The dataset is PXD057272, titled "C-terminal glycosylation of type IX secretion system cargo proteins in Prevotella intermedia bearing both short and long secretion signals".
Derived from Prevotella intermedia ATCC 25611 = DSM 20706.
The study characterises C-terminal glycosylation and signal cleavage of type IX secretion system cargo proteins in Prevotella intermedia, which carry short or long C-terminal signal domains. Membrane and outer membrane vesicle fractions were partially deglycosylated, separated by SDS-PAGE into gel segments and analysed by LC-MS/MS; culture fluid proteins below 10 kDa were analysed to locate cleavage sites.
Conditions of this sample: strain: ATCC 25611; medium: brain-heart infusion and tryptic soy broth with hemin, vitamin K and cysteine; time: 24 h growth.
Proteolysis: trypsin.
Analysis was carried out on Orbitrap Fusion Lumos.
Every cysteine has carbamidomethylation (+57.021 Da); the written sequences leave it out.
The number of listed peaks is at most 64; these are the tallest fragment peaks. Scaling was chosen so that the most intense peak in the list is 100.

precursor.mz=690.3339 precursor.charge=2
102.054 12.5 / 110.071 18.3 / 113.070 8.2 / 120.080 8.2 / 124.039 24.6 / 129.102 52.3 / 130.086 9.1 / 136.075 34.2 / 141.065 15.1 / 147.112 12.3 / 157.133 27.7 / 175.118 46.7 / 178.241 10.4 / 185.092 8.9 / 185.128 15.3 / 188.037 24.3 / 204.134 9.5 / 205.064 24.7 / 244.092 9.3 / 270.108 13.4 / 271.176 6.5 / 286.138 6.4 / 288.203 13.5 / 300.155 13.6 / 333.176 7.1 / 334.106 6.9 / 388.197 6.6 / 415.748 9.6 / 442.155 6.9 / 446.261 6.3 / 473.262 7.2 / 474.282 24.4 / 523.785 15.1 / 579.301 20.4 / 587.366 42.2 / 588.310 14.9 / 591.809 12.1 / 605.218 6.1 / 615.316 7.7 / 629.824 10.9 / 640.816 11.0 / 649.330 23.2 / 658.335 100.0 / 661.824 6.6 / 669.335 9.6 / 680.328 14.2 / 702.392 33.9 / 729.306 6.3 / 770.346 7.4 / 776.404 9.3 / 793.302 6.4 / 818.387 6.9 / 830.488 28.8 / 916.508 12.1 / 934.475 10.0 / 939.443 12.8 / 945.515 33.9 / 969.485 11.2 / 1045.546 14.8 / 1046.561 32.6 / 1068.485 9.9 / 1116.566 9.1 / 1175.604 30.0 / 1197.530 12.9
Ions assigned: {"y1 +R": 175.12, "y2 +I": 288.20, "y3 +W": 474.28, "y4 +I": 587.37, "y5 +D": 702.39, "y6 +K": 830.49, "y6++": 415.75, "y7 +D": 945.52, "y7++": 473.26, "y8 +T": 1046.56, "y8++": 523.79, "y9 +E": 1175.60, "y9++": 588.31, "y10++ +M[Oxidation]": 661.82, "b2 +GM[Oxidation]": 205.06, "b3 +E": 334.11, "b7": 793.30, "y2-NH3": 271.18, "y9-H2O++": 579.30, "y10-CH4SO++": 629.82, "b2-CH4SO": 141.07, "b3-CH4SO": 270.11, "b7-CH4SO": 729.31, "precursor-CH4SO++": 658.34, "imm E": 102.05}
ID: GM[Oxidation]ETDKDIWIR (0.99)
Monoisotopic mass: 1378.6551 Da
Mass error: -1.3 ppm
Intensity explained: 52%
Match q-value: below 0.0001
Residues the ladder does not order: none
Likely also present: ALEESNYELEGK/2 at m/z 691.33, with y1 147.11, b2 185.13, y2 204.13, y3 333.18, y4 446.26, y8 939.44, y9 1068.49, y10 1197.53